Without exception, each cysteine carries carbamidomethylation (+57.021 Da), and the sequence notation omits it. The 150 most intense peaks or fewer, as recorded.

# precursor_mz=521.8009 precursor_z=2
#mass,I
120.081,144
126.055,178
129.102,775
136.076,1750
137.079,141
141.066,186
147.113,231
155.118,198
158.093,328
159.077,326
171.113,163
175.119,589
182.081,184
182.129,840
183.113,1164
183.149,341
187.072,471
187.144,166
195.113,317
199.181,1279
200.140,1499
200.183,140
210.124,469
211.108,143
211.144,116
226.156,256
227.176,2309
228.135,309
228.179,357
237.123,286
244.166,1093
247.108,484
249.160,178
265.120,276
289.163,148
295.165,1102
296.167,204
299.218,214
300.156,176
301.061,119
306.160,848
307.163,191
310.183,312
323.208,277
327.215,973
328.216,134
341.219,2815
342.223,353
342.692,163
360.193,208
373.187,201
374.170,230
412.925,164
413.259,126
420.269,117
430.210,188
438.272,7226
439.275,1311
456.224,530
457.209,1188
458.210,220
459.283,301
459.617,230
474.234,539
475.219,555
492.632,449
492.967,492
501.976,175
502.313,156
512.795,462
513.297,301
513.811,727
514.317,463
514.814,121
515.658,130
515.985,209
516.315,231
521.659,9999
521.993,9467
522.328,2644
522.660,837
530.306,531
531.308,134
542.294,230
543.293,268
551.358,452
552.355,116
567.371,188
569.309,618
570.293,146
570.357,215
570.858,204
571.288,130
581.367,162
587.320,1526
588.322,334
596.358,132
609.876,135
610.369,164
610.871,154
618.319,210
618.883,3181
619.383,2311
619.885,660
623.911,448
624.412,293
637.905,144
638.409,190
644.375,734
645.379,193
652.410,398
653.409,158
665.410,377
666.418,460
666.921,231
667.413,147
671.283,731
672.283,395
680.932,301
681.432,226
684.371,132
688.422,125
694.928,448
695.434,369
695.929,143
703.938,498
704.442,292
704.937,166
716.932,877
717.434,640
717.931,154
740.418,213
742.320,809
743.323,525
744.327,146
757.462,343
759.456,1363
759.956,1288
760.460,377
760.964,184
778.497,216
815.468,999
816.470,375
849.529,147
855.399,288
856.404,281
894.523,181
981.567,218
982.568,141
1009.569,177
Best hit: QVYTIPPPK
Estimated confidence: 99%
PTMs: none
Molecular formula: C50H79N11O13
Calculated monoisotopic mass: 1041.5859 Da
Precursor mass error: +1.3 ppm
Explained intensity: 26%
Bond coverage: 7 of 8
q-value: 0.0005
Neutral mass: 1041.587 Da
Cleavage: one end was not made by the enzyme
Order not shown by the fragments: Q1-V2
Fragment matches: 129.102 [y1-H2O]; 136.076 [imm(Y)]; 137.079 [imm(Y) iso1]; 147.113 [y1]; 200.140 [a2]; 210.124 [b2-H2O]; 211.108 [b2-NH3]; 226.156 [y2-H2O]; 228.135 [b2]; 244.166 [y2]; 323.208 [y3-H2O]; 341.219 [y3]; 342.223 [y3 iso1]; 373.187 [b3-H2O]; 374.170 [b3-NH3]; 438.272 [y4]; 439.275 [y4 iso1]; 474.234 [b4-H2O]; 475.219 [b4-NH3]; 512.795 [prec-H2O 2+]; 513.297 [prec-H2O 2+ iso1]; 551.358 [y5]; 587.320 [b5-H2O]; 588.322 [b5-H2O iso1]; 652.410 [y6]; 653.409 [y6 iso1]; 684.371 [b6-H2O]; 815.468 [y7]; 816.470 [y7 iso1]

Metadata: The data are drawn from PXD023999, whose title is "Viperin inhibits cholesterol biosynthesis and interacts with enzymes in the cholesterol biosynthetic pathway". Origin (species): Homo sapiens. Experimental condition: strain: HEK293T; material: cells; genotype: 3x-FLAG-viperin overexpression; treatment: anti-FLAG pull-down; extract: anti-FLAG immunoprecipitation. The proteins had been digested by trypsin. Data were collected with HCD fragmentation on Orbitrap Fusion.